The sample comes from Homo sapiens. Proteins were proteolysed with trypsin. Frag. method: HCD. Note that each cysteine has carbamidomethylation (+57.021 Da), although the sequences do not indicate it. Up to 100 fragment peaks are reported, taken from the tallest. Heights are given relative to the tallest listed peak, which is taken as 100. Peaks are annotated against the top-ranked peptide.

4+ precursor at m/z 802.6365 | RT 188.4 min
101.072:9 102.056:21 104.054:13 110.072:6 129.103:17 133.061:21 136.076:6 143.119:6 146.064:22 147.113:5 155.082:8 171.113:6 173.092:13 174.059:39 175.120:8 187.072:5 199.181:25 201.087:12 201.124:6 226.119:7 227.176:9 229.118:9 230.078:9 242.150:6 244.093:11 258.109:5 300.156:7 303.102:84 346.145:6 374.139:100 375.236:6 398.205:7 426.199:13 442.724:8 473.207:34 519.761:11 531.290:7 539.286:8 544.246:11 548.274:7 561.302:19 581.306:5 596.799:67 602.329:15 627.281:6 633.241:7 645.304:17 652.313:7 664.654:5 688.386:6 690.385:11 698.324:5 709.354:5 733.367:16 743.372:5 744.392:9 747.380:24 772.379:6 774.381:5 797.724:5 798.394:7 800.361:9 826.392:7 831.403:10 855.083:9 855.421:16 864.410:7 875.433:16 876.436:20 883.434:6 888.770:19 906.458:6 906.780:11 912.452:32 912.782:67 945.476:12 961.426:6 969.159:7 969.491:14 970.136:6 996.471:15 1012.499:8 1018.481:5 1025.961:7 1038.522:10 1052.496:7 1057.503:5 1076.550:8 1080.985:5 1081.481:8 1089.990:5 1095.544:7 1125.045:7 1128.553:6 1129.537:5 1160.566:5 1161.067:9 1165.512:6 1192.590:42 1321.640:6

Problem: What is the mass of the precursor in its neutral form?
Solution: With 1.00728 as the proton mass, (m/z − 1.00728) × 4 = 3206.517 Da.

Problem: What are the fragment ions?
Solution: 175.12: y1, 375.24: y3, 561.30: y5, 747.38: y6, 442.72: y7^2, 1038.52: y9, 519.76: y9^2, 1095.54: y10, 548.27: y10^2, 1192.59: y11, 596.80: y11^2, 398.21: y11^3, 1321.64: y12, 826.39: y15^2, 996.47: y18^2, 664.65: y18^3, 1125.05: y20^2, 1160.57: y21^2, 797.72: y22^3, 831.40: y23^3, 855.08: y24^3, 888.77: y25^3, 912.45: y26^3, 945.48: y27^3, 969.16: y28^3, 174.06: b1, 303.10: b2, 374.14: b3, 473.21: b4, 544.25: b5, 652.31: y12-H2O^2, 709.35: y13-NH3^2, 627.28: b6-H2O, 698.32: b7-H2O, 146.06: a1, 346.15: a3, 143.12: int(AV-CO), 155.08: int(PG), 171.11: int(AV), 173.09: int(AT), 187.07: int(GE), 201.09: int(EA), 201.12: int(LS), 242.15: int(AVA), 300.16: int(EAV), 102.06: immonium E, 104.05: immonium M, 110.07: immonium H, 855.42: y24^3 isotope, 912.78: y26^3 isotope, 969.49: y28^3 isotope, 1161.07: y21^2 isotope

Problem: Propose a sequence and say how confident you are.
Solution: {"[Acetyl]-MEAVATATAAKEPDKGCIEPGPGHWGELSR": "high, 99%"}